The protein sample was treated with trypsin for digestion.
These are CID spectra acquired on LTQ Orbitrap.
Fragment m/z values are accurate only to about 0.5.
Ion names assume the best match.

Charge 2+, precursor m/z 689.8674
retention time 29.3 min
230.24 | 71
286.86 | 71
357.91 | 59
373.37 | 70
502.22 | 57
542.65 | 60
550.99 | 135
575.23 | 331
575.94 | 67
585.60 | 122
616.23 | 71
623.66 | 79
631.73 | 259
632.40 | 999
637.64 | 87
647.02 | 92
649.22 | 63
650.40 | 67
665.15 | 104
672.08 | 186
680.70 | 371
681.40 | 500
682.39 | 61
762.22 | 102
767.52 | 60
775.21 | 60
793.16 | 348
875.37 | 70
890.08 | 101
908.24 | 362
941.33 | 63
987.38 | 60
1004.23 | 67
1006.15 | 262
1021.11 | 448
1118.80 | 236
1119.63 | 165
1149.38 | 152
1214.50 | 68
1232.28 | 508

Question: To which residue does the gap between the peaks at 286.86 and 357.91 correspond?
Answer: A gap of 71.05 fits alanine (A), residue mass 71.04.

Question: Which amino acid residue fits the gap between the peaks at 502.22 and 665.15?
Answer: The interval measures 162.93 and matches tyrosine (Y), residue mass 163.06.

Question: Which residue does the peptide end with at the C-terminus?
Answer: Lysine (K)

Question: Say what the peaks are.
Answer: 502.22 = y4; 665.15 = y5 +Y; 793.16 = y6 +K; 908.24 = y7 +D; 1021.11 = y8 +L; 1149.38 = y10 +GA; 575.23 = y10^2+; 632.40 = y11^2+ +N; 286.86 = b3 +DNG; 357.91 = b4 +A; 1006.15 = b9; 1232.28 = b11 +II; 647.02 = y5-H2O; 775.21 = y6-H2O; 1004.23 = y8-NH3; 550.99 = b10-H2O^2+; 1214.50 = b11-H2O; 680.70 = prec-H2O^2+

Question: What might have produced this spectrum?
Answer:
  DNGALDKYEIIK (confident, 99%)